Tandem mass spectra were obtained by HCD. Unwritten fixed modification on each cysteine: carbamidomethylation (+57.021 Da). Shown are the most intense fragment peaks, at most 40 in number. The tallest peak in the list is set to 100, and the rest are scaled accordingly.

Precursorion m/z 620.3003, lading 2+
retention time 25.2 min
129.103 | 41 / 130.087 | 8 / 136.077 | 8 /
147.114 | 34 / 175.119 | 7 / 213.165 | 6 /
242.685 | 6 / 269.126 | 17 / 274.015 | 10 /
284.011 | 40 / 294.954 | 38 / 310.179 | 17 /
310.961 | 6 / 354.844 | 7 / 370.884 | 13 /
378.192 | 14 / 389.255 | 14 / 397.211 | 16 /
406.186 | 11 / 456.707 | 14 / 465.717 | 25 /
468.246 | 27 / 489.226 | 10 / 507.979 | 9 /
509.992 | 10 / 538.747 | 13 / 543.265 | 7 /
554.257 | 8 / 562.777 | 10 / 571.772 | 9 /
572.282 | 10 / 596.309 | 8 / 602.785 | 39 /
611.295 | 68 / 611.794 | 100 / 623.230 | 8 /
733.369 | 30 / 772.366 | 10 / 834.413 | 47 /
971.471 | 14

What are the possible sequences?
PGNHTHQASYK
Est. probability: 99%

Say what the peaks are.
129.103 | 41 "y1-H2O" / 130.087 | 8 "y1-NH3" / 136.077 | 8 "imm(Y)" /
147.114 | 34 "y1" / 175.119 | 7 "?" / 213.165 | 6 "?" /
242.685 | 6 "?" / 269.126 | 17 "b3" / 274.015 | 10 "?" /
284.011 | 40 "?" / 294.954 | 38 "?" / 310.179 | 17 "y2" /
310.961 | 6 "?" / 354.844 | 7 "?" / 370.884 | 13 "?" /
378.192 | 14 "a4" / 389.255 | 14 "?" / 397.211 | 16 "y3" /
406.186 | 11 "b4" / 456.707 | 14 "b9-H2O²⁺" / 465.717 | 25 "b9²⁺" /
468.246 | 27 "y4" / 489.226 | 10 "b5-H2O" / 507.979 | 9 "?" /
509.992 | 10 "?" / 538.747 | 13 "?" / 543.265 | 7 "y9²⁺" /
554.257 | 8 "?" / 562.777 | 10 "y10-H2O²⁺" / 571.772 | 9 "y10²⁺" /
572.282 | 10 "?" / 596.309 | 8 "y5" / 602.785 | 39 "?" /
611.295 | 68 "p-H2O²⁺" / 611.794 | 100 "p-NH3²⁺" / 623.230 | 8 "?" /
733.369 | 30 "y6" / 772.366 | 10 "?" / 834.413 | 47 "y7" /
971.471 | 14 "y8"

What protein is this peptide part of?
Sec1 family domain-containing protein 2 (SCFD2, Q8WU76), residues 563 to 573.